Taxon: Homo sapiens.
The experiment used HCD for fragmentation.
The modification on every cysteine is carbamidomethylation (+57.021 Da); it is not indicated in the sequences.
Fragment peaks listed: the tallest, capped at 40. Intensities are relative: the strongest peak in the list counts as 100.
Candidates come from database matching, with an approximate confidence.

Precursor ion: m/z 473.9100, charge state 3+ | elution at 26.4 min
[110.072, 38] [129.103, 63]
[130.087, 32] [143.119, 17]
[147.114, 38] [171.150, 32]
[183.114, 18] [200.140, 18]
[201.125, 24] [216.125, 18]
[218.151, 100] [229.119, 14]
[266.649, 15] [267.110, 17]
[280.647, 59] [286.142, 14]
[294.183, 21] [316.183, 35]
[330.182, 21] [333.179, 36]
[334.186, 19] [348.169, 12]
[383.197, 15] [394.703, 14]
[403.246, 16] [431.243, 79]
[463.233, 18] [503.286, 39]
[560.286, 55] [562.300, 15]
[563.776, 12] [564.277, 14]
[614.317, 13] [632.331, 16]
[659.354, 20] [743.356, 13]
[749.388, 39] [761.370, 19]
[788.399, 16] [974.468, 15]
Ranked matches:
#1 PPVHEVEQ(deam)GIDAK, very strong, 99%
Calculated mass: 1418.7042 Da
Explained intensity: 81%
Order not shown by the fragments: P1-V3
Labelled peaks:
147.114 y(1)
218.151 y(2)
333.179 y(3)
503.286 y(5)
632.331 y(6)
761.370 y(7)
563.776 y(10)(2+)
294.183 b(3)
431.243 b(4)
216.125 b(4)(2+)
560.286 b(5)
280.647 b(5)(2+)
659.354 b(6)
330.182 b(6)(2+)
788.399 b(7)
394.703 b(7)(2+)
974.468 b(9)
129.103 y(1)-H2O
130.087 y(1)-NH3
200.140 y(2)-H2O
201.125 y(2)-NH3
614.317 y(6)-H2O
743.356 y(7)-H2O
403.246 a(4)
229.119 int(EV)
267.110 int(HE)
286.142 int(GID)
463.233 int(PVHE)
562.300 int(PVHEV)
110.072 immonium H
564.277 y(10)(2+) iso1